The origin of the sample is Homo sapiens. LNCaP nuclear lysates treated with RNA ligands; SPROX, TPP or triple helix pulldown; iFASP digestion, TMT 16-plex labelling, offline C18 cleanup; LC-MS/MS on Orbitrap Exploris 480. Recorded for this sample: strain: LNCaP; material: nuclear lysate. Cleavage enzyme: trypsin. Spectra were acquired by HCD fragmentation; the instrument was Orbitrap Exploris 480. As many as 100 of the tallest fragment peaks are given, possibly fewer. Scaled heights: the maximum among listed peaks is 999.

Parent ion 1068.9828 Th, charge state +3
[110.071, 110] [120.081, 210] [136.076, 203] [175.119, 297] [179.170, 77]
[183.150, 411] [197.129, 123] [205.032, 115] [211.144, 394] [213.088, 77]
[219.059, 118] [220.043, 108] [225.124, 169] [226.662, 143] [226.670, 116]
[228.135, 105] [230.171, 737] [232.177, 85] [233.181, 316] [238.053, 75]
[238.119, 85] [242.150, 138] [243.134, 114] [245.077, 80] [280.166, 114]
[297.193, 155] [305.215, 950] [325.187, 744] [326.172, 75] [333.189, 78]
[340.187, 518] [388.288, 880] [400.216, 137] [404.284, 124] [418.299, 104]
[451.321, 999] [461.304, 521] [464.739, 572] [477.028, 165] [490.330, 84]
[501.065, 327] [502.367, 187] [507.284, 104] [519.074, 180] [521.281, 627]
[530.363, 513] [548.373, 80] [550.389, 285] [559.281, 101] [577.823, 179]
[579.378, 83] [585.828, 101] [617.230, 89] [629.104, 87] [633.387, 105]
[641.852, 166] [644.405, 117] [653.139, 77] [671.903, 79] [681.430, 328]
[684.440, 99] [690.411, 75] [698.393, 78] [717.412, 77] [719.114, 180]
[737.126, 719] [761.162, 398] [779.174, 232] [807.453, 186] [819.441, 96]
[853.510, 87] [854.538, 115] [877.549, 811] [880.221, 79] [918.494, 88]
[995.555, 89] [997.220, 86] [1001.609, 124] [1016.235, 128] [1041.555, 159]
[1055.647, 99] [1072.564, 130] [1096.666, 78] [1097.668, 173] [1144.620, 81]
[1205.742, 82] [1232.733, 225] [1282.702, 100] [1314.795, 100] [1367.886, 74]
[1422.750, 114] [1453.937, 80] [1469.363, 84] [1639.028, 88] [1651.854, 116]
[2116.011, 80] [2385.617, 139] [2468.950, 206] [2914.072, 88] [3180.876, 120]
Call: (+42.01)-SLPLNPK(+304.21)PFLNGLTGK(+304.21)PVMVK(+304.21) 0.90
Mods: acetylation on the N-terminus, a TMTpro tag on K7, a TMTpro tag on K16 and a TMTpro tag on K21
Bond coverage: 7 of 20
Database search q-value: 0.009
Organism: Homo sapiens
Identified fragments:
120.081 immonium F
225.124 b2-H2O
243.134 b2
305.215 cleaved tag
340.187 b3
451.321 y1
550.389 y2
681.430 y3
877.549 y5
1096.666 b7